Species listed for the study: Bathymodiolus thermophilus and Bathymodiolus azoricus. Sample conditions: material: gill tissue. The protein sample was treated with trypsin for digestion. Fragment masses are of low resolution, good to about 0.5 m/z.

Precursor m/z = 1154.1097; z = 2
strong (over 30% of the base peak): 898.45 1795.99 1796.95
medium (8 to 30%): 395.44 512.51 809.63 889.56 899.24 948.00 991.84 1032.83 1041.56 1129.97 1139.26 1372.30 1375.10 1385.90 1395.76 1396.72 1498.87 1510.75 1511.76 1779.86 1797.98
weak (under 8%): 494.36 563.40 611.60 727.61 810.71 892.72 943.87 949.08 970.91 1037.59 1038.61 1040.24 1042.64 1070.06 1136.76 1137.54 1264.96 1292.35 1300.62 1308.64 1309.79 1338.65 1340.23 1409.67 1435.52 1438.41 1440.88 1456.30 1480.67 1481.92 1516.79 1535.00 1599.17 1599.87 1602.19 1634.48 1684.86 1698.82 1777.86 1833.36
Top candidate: LIVSVPTSN(+0.98)SGITDIAGNAYSVK 0.50; or LIVSVPTSNSGITDIAGN(+0.98)AYSVK 0.10
Identified fragments under the best match: 809.63 (y(8)); 1037.59 (y(10) +DI); 1308.64 (y(13) +GIT); 1395.76 (y(14) +S); 1510.75 (y(15) +N(+0.98)); 1698.82 (y(17) +TS); 1795.99 (y(18) +P); 898.45 (y(18)^2+); 948.00 (y(19)^2+ +V); 991.84 (y(20)^2+ +S); 512.51 (b(5)); 1385.90 (b(14)); 1498.87 (b(15) +I); 1777.86 (y(18)-18); 889.56 (y(18)-18^2+); 395.44 (b(4)-18); 494.36 (b(5)-18); 1481.92 (b(15)-17); 1396.72 (y(14) 13C); 1796.95 (y(18) 13C)